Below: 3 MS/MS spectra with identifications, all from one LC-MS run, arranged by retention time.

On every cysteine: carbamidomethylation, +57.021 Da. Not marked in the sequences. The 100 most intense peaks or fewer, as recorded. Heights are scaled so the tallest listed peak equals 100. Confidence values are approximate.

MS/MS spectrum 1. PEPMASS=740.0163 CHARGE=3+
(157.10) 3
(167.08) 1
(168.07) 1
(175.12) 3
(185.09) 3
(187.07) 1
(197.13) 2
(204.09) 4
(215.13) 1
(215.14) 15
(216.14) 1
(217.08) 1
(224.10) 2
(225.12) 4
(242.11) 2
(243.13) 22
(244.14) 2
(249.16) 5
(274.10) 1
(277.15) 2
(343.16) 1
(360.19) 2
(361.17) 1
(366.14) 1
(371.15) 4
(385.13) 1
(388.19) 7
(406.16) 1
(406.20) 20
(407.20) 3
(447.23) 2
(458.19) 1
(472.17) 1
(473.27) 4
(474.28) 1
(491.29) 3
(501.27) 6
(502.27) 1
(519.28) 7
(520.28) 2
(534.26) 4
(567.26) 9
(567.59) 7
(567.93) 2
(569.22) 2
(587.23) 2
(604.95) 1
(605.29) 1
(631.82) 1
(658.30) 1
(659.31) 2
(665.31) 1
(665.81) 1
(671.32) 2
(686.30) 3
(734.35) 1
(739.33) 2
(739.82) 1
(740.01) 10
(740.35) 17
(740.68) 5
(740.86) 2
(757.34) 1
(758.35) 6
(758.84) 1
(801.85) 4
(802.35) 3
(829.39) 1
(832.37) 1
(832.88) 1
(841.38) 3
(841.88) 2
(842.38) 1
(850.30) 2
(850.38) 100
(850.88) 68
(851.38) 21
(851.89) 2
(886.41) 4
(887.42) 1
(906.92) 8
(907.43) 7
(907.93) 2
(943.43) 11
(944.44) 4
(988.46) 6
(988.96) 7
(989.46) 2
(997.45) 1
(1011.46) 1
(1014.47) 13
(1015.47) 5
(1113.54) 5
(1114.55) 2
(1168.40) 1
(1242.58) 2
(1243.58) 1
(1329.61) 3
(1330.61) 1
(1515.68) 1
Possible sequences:
* ELYIPSGESEVAGGASHSSGQR - 99%
Ion assignments:
mz,ion
157.10,int. PS-28
167.08,int. PS-18
175.12,y1
185.09,int. PS
187.07,int. GE
215.14,a2
216.14,a2+i
217.08,int. ES
224.10,int. PSG-18
225.12,b2-18
242.11,int. PSG
243.13,b2
244.14,b2+i
249.16,int. LY-28
274.10,int. SGE
277.15,int. LY
360.19,y3
371.15,int. PSGE
388.19,b3-18
406.20,b3
407.20,b3+i
447.23,y4
458.19,int. PSGES
491.29,a4
501.27,b4-18
502.27,b4-18+i
519.28,b4
520.28,b4+i
534.26,y5
587.23,int. PSGESE
604.95,y19(3+)
605.29,y19(3+)+i
659.31,y20(3+)
665.31,y14(2+)
665.81,y14(2+)+i
671.32,y6
734.35,parent-17(3+)
740.01,parent(3+)
740.35,parent(3+)+i
740.68,parent(3+)+2i
758.35,y7
801.85,y17(2+)
802.35,y17(2+)+i
829.39,y8
841.38,y18-18(2+)
841.88,y18-18(2+)+i
842.38,y18-18(2+)+2i
850.38,y18(2+)
850.88,y18(2+)+i
851.38,y18(2+)+2i
851.89,y18(2+)+3i
886.41,y9
887.42,y9+i
906.92,y19(2+)
907.43,y19(2+)+i
907.93,y19(2+)+2i
943.43,y10
944.44,y10+i
988.46,y20(2+)
988.96,y20(2+)+i
989.46,y20(2+)+2i
997.45,y11-17
1014.47,y11
1015.47,y11+i
1113.54,y12
1114.55,y12+i
1242.58,y13
1243.58,y13+i
1329.61,y14
1330.61,y14+i
1515.68,y16

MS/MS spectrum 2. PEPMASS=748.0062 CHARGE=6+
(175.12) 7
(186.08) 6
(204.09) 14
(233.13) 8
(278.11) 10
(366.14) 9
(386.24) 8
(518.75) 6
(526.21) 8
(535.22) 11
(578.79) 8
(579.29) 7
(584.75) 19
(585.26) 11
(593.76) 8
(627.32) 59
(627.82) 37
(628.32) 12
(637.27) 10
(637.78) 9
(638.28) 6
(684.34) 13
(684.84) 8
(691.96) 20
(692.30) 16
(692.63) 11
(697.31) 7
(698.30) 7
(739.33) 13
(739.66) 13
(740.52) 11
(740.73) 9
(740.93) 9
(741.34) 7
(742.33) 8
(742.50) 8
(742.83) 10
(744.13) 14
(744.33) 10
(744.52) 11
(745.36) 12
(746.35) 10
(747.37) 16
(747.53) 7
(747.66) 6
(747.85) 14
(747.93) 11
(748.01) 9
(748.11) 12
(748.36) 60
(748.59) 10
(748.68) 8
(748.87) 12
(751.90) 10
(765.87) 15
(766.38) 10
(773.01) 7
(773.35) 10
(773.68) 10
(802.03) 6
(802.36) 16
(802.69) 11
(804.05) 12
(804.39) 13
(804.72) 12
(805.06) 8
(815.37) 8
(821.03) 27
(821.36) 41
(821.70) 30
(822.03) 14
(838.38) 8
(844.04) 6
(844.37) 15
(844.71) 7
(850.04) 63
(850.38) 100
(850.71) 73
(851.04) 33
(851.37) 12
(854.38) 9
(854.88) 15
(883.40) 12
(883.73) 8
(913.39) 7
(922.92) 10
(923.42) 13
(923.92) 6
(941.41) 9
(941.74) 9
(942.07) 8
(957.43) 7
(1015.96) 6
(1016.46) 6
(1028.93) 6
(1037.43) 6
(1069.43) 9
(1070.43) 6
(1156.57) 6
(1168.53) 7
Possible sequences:
* QIHM[+15.9949]VHKPDDDTDM[+15.9949]YNTPYTYNAGLYNPPYSAQSHPAAK - 90%
Ion assignments:
mz,ion
386.24,y4
578.79,y11(2+)
579.29,y11(2+)+i
627.32,y12(2+)
627.82,y12(2+)+i
628.32,y12(2+)+2i
684.34,y13(2+)
684.84,y13(2+)+i
691.96,b17(3+)
692.30,b17(3+)+i
692.63,b17(3+)+2i
748.01,parent(6+)
765.87,y14(2+)
804.05,y22(3+)
804.39,y22(3+)+i
804.72,y22(3+)+2i
805.06,y22(3+)+3i
1028.93,b17-17(2+)
1037.43,b17(2+)
1156.57,y11

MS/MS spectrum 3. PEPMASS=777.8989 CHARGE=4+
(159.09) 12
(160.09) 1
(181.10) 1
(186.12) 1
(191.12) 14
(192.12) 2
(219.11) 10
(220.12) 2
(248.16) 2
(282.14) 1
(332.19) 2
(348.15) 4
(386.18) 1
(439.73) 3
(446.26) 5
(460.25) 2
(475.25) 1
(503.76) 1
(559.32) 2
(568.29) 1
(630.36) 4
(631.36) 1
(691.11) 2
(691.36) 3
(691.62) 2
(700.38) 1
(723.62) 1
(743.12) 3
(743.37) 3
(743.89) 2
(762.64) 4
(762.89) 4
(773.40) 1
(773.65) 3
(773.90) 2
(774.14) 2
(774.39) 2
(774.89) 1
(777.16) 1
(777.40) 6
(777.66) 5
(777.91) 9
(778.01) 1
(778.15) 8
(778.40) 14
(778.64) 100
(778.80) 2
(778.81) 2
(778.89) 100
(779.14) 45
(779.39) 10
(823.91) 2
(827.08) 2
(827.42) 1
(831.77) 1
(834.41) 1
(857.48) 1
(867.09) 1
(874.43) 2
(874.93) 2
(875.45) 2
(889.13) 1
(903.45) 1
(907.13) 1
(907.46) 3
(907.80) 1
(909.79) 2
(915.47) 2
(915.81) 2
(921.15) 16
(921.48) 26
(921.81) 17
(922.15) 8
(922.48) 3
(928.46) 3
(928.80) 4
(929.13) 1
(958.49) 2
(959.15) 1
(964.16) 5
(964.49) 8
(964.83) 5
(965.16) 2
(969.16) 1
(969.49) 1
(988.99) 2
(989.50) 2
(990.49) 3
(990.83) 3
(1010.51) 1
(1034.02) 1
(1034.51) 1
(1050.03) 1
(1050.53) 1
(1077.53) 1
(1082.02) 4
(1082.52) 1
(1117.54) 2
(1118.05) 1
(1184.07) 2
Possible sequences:
* AFEPATGRVIATFTCSGEKEVNLAVQNAK - 99%
Ion assignments:
mz,ion
191.12,a2
192.12,a2+i
219.11,b2
220.12,b2+i
332.19,y3
348.15,b3
460.25,y4
559.32,y5
630.36,y6
631.36,y6+i
691.11,y26(4+)
691.36,y26(4+)+i
691.62,y26(4+)+2i
700.38,y13(2+)
743.89,y14(2+)
773.40,parent-18(4+)
773.65,parent-17(4+)
773.90,parent-17(4+)+i
774.14,parent-17(4+)+2i
774.39,parent-17(4+)+3i
823.91,y15(2+)
827.08,b23(3+)
827.42,b23(3+)+i
857.48,y8
874.43,y16(2+)
874.93,y16(2+)+i
921.15,y26(3+)
921.48,y26(3+)+i
921.81,y26(3+)+2i
922.15,y26(3+)+3i
964.16,y27(3+)
964.49,y27(3+)+i
964.83,y27(3+)+2i
965.16,y27(3+)+3i
1034.02,y19(2+)
1034.51,y19(2+)+i
1117.54,b21-18(2+)
1118.05,b21-18(2+)+i

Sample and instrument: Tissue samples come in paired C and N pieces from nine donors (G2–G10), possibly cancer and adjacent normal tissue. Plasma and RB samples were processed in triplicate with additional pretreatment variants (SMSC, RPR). Protease used: trypsin. Fragmentation type: HCD.